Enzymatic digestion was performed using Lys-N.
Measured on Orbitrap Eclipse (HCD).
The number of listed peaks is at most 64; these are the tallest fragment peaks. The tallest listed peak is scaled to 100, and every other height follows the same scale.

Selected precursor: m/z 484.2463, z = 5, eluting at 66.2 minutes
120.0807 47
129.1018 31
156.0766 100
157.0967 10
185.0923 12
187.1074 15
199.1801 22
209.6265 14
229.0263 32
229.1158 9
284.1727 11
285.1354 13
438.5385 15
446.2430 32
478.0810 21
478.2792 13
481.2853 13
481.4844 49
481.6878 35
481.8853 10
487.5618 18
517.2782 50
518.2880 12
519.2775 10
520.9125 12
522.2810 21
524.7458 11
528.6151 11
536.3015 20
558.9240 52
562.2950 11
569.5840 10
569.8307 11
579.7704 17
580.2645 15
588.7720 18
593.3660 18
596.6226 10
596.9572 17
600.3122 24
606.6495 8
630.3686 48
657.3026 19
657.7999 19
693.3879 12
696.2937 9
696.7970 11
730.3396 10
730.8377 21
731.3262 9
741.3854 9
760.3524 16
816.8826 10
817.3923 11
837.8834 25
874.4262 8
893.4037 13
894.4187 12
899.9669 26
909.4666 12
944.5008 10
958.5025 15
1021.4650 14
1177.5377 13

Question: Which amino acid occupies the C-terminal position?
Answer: Histidine, H.

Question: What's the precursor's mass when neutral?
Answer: 2416.195 Da, obtained as 5 × (m/z − 1.00728).

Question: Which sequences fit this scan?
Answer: {"KAM(ox)VALIDVFHQYSGREGDKH": "almost certain, 99%"}

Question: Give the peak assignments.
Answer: {"Imm-F": 120.0807, "y1+": 156.0766, "y2+": 284.1727, "int FH": 285.1354, "y11+++": 438.5385, "b4+": 446.2430, "y12+++": 487.5618, "b5+": 517.2782, "y9++": 524.7458, "y14+++": 558.9240, "y10-H2O++": 579.7704, "y10-NH3++": 580.2645, "y10++": 588.7720, "y15+++": 596.6226, "y15+++ isotope": 596.9572, "b6+": 630.3686, "y11++": 657.3026, "y11++ isotope": 657.7999, "y12++": 730.8377, "y14++": 837.8834, "y15++": 894.4187}

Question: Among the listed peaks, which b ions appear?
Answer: b4, b5 and b6.

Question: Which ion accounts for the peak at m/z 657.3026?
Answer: m/z 657.3026 is identified as y11++, representing the last 11 residues (HQYSGREGDKH), charge 2+.